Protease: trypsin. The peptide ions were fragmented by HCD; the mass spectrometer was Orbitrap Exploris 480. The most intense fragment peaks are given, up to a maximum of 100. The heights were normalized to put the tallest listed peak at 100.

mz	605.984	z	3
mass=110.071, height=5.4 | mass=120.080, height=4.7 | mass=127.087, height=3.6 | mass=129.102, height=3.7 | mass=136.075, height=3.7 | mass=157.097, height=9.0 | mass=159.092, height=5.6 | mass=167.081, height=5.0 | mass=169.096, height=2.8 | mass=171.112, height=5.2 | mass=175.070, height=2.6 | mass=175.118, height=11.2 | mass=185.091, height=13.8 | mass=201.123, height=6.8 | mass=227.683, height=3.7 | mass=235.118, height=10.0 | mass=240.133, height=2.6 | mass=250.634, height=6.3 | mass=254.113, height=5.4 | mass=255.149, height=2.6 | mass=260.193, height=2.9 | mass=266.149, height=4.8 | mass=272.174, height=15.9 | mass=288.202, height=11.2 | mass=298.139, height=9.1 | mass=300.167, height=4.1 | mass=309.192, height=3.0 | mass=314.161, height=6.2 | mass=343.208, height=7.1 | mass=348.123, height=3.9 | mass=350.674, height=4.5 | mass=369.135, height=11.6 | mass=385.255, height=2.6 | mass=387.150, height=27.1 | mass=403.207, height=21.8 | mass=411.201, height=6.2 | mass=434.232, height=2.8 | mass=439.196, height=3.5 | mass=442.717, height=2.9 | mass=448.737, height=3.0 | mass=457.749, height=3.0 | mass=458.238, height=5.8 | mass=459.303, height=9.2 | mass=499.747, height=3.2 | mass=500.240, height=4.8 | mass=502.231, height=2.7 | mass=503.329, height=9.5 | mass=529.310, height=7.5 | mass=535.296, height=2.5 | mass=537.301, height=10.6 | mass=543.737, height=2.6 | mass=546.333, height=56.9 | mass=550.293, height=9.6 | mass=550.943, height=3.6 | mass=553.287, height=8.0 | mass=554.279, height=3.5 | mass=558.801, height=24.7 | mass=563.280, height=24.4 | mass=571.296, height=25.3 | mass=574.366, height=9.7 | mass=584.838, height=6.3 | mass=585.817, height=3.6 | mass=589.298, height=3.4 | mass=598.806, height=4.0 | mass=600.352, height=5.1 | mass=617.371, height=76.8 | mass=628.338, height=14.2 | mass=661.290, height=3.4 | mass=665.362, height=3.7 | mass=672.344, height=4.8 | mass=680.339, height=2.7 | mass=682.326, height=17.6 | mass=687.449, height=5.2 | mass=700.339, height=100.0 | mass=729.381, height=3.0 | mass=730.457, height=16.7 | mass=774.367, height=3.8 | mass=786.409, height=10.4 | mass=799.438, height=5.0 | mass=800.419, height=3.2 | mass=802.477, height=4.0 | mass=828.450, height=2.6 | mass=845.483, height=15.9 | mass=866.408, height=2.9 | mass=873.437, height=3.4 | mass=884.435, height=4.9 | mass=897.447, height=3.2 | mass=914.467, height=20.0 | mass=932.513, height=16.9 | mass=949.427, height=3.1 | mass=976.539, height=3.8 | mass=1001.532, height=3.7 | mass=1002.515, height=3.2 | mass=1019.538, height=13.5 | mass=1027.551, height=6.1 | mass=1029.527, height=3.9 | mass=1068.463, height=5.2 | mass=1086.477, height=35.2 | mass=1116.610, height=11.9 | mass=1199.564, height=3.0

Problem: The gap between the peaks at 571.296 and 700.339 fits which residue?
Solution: The gap is 129.043, which matches glutamate (E), residue mass 129.043.

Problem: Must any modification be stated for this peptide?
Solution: Yes. Reportable: carbamylation on K15.

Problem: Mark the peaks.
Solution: Imm-H 110.071; int(PS-CO) 157.097; int(PS-H2O) 167.081; int(PA) 169.096; int(SS) 175.070; y1 175.118; int(PS) 185.091; b2 235.118; int(APA) 240.133; b5²⁺ 250.634; int(PPA) 266.149; y2 288.202; int(PAE) 298.139; y5²⁺ 309.192; b3-H2O 314.161; b7²⁺ 350.674; int(PSSD) 387.150; b4 403.207; b9²⁺ 442.717; y8-H2O²⁺ 457.749; y3 459.303; y4-NH3 529.310; b11²⁺ 543.737; y4 546.333; y10-NH3²⁺ 550.293; b6-H2O 553.287; y10²⁺ 558.801; int(PPAPAE) 563.280; b6 571.296; y5-NH3 600.352; y5 617.371; a7 672.344; b7-H2O 682.326; b7 700.339; y6 730.457; y7-NH3 828.450; y7 845.483; b9-H2O 866.408; y8 932.513; y9-H2O 1001.532; y9-NH3 1002.515; y9 1019.538; b11-H2O 1068.463; b11 1086.477; y10 1116.610; b12 1199.564

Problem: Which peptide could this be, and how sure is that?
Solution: HPPAPAEPSSDLASK(carb)LR (fairly confident, 90%)

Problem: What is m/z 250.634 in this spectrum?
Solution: For m/z 250.634, the assignment is b5²⁺: the first 5 residues (HPPAP), charge 2+.

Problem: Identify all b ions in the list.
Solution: b2, b4, b5, b6, b7, b9, b11 and b12.

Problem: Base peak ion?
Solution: For m/z 700.339, the assignment is b7: the first 7 residues (HPPAPAE), charge 1+.